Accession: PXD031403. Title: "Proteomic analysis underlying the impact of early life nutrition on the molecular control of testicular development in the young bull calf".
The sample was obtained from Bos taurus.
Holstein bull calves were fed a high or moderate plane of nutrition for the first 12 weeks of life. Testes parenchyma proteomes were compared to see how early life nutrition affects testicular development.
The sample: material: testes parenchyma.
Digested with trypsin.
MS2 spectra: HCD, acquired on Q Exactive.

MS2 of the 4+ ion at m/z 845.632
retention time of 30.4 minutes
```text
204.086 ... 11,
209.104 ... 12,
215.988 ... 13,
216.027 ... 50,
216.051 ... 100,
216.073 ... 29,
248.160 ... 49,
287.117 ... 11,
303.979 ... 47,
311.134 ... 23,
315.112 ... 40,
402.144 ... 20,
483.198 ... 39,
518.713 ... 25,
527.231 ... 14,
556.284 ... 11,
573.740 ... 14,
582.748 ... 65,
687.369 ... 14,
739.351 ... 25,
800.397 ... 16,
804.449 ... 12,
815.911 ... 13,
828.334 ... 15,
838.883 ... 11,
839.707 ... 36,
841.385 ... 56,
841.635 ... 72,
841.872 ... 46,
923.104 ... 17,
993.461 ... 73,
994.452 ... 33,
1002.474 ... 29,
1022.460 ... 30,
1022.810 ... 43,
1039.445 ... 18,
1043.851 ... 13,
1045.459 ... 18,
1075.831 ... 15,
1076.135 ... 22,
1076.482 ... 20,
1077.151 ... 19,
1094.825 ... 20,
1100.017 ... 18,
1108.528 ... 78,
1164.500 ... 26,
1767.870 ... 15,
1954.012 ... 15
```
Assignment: PGC[Carbamidomethyl]SPNSGAHAQPDTSSEVPRTEDNTPVQDTK, probability 0.90
Calculated monoisotopic mass: 3378.5019 Da | Intensity explained: 55% | Cleavages seen: 13 of 31 | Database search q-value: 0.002 | Taxon: Bos taurus | Order not shown by the fragments: P5-N6, S7-A9, P13-D14, T15-E18, V19-T26, P27-D30, T31-K32
Peak labels:
```text
204.086 ... 11 ?,
209.104 ... 12 internal AH,
215.988 ... 13 ?,
216.027 ... 50 ?,
216.051 ... 100 ?,
216.073 ... 29 ?,
248.160 ... 49 y2,
287.117 ... 11 a3,
303.979 ... 47 ?,
311.134 ... 23 ?,
315.112 ... 40 b3,
402.144 ... 20 b4,
483.198 ... 39 b10(2+),
518.713 ... 25 b11(2+),
527.231 ... 14 ?,
556.284 ... 11 ?,
573.740 ... 14 b12-18(2+),
582.748 ... 65 b12(2+),
687.369 ... 14 y6,
739.351 ... 25 y20(3+),
800.397 ... 16 y14(2+),
804.449 ... 12 ?,
815.911 ... 13 ?,
828.334 ... 15 b9,
838.883 ... 11 ?,
839.707 ... 36 ?,
841.385 ... 56 precursor-17(4+),
841.635 ... 72 precursor-17(4+)+i,
841.872 ... 46 ?,
923.104 ... 17 y26(3+),
993.461 ... 73 y28(3+),
994.452 ... 33 ?,
1002.474 ... 29 y18(2+),
1022.460 ... 30 y29(3+),
1022.810 ... 43 ?,
1039.445 ... 18 ?,
1043.851 ... 13 ?,
1045.459 ... 18 ?,
1075.831 ... 15 y30(3+),
1076.135 ... 22 ?,
1076.482 ... 20 ?,
1077.151 ... 19 ?,
1094.825 ... 20 y31(3+),
1100.017 ... 18 y20-17(2+),
1108.528 ... 78 y20(2+),
1164.500 ... 26 b12,
1767.870 ... 15 ?,
1954.012 ... 15 ?
```